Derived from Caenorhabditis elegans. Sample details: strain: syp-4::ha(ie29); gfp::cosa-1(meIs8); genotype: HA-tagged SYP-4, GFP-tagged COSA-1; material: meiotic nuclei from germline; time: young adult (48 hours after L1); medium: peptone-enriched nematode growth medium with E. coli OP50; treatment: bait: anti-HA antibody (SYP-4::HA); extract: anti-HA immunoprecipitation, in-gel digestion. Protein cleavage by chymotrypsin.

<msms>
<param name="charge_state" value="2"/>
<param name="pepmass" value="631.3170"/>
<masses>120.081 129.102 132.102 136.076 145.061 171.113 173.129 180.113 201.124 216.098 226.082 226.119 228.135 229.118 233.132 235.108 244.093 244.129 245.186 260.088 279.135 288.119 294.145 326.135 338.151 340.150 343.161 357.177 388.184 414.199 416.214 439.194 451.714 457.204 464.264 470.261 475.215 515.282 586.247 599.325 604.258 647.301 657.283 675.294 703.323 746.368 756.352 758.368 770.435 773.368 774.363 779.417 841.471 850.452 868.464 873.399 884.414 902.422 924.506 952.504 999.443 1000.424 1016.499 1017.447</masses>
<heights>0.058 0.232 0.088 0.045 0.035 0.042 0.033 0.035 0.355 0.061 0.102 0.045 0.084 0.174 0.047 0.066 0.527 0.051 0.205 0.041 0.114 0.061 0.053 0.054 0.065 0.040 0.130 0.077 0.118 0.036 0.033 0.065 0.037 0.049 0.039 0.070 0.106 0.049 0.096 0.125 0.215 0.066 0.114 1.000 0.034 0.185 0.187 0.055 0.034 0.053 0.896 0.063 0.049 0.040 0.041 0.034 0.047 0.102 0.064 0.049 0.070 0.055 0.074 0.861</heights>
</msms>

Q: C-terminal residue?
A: Leucine or isoleucine [L/I].

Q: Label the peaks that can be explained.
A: y1 = 132.102, y2 = 245.186, b2 = 145.061, b3 = 260.088, b4 = 388.184, b5 = 475.215, b6 = 604.258, b7 = 675.294, b7(2+) = 338.151, b8 = 774.363, b9 = 902.422, b9(2+) = 451.714, b10 = 1017.447, y4-H2O = 470.261, b5-H2O = 457.204, b6-H2O = 586.247, b7-H2O = 657.283, b8-H2O = 756.352, b9-H2O = 884.414, b10-H2O = 999.443, b10-NH3 = 1000.424, a7 = 647.301, a8 = 746.368, AV internal = 171.113, DL-CO internal = 201.124, QD-CO internal = 216.098, VQ internal = 228.135, DL internal = 229.118, QD internal = 244.093, DK internal = 244.129, SEA internal = 288.119, VQD internal = 343.161, QDL internal = 357.177, AVQD internal = 414.199, KSEA internal = 416.214

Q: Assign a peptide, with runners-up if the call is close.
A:
- SGDKSEAVQDLL (almost certain, 99%)

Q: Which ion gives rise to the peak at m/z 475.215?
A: The signal at m/z 475.215 corresponds to b5, namely the first 5 residues (SGDKS), charge 1+.

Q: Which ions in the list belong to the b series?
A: b2, b3, b4, b5, b6, b7, b8, b9 and b10.

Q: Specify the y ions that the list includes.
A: y1 and y2.